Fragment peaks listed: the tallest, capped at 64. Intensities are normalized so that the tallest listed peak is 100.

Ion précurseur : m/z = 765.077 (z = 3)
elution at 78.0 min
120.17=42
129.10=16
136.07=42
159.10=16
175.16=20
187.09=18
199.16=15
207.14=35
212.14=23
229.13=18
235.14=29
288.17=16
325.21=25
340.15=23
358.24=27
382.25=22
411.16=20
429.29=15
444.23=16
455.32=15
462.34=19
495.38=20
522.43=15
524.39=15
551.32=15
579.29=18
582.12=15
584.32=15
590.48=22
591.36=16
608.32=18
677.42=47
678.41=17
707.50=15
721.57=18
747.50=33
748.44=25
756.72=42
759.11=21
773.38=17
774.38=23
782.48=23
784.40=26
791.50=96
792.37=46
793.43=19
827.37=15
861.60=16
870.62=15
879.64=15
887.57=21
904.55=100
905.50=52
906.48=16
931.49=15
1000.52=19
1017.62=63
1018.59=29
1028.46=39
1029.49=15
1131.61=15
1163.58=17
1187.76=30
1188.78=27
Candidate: AYFETGLPNLGLLLNSQSSLR (confident, 99%)
PTMs: none; Calculated mass: 2292.2114 Da; Share of listed intensity explained: 59%; Backbone bonds with an ion: 13 of 20; Neutral mass: 2292.209 Da
Assignments:
175.16,y1
288.17,y2
462.34,y4
590.48,y5
677.42,y6
791.50,y7
904.55,y8
1017.62,y9
1187.76,y11
756.72,y14^2
235.14,b2
382.25,b3
782.48,b7
1163.58,b11
358.24,y3-NH3
887.57,y8-NH3
747.50,y14-H2O^2
207.14,a2
584.32,a5
759.11,prec-H2O^3
120.17,imm F
136.07,imm Y
678.41,y6 iso1
792.37,y7 iso1
905.50,y8 iso1
1018.59,y9 iso1
1188.78,y11 iso1

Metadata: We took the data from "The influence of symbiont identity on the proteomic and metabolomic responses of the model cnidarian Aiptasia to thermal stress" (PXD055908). organism=Exaiptasia diaphana. Experimental condition: material: host tissue fraction (symbionts removed). The peptides come from proteins digested with trypsin. How were the spectra acquired? On Orbitrap Fusion Lumos, using HCD. Fragment masses are of low resolution, good to about 0.5 m/z.